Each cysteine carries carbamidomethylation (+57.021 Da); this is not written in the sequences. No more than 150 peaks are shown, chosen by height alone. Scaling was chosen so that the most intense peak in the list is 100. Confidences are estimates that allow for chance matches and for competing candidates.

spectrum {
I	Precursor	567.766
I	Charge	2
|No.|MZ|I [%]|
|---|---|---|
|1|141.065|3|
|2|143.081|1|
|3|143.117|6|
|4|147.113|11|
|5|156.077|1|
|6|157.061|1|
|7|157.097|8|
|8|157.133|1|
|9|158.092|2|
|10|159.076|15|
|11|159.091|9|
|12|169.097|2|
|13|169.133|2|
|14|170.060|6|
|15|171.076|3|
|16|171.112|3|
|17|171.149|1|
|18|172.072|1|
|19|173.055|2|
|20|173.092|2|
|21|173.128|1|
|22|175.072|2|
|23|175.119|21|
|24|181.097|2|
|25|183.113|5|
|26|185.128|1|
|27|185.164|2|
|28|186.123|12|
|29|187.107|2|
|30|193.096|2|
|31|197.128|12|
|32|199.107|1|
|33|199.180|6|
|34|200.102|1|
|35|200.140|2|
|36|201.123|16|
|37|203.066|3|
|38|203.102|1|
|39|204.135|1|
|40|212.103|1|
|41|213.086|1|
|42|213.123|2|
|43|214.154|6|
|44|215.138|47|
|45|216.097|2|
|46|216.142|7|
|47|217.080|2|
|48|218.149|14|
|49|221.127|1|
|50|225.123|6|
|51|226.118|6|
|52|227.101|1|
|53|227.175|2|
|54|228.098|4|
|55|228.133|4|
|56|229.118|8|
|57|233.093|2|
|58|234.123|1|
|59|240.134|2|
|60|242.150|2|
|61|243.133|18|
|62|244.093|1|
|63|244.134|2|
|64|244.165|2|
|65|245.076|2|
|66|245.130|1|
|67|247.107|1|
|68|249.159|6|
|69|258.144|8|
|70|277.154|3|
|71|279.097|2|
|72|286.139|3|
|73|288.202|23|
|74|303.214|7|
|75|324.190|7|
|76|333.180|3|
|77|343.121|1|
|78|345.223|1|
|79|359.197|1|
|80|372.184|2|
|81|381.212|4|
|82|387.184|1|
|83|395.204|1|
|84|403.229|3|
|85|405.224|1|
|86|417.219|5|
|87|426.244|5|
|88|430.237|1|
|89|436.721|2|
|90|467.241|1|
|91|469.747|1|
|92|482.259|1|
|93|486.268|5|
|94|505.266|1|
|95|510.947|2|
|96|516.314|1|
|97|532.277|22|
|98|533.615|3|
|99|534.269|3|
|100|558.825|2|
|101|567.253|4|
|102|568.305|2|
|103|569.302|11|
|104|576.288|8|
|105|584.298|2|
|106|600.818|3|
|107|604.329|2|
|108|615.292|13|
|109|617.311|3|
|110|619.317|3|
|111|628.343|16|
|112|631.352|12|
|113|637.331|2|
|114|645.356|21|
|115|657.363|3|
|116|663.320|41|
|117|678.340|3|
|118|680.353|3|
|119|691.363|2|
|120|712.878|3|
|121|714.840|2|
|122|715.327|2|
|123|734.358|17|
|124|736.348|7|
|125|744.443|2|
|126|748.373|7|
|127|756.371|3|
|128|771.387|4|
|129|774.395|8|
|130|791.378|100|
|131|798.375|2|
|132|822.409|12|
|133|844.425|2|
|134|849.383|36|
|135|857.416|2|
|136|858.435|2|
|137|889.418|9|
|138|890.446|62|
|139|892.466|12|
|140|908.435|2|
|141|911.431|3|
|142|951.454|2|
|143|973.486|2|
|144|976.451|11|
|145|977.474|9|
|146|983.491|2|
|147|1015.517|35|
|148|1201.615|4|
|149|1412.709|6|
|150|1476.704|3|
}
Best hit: GTSDELEDLR, probability 0.99
Modified residues: none
Chemical formula: C45H75N13O21
Theoretical neutral mass: 1133.5200 Da
Explained intensity: 15%
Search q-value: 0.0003
Observed mass: 1133.517 Da
Ions assigned:
  141.065 b2-H2O
  158.092 y1-NH3
  159.076 b2
  175.119 y1
  228.098 b3-H2O
  288.202 y2
  343.121 b4-H2O
  403.229 y3
  532.277 y4
  645.356 y5
  774.395 y6
  889.418 y7
  976.451 y8

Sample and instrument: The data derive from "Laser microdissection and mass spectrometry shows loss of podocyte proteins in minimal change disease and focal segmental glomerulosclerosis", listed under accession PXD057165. The sample under study is from Homo sapiens. Experimental condition: material: kidney glomeruli (laser-microdissected, FFPE biopsy); clinical group: membranous nephropathy. Protease used: trypsin. Instrument used: Q Exactive.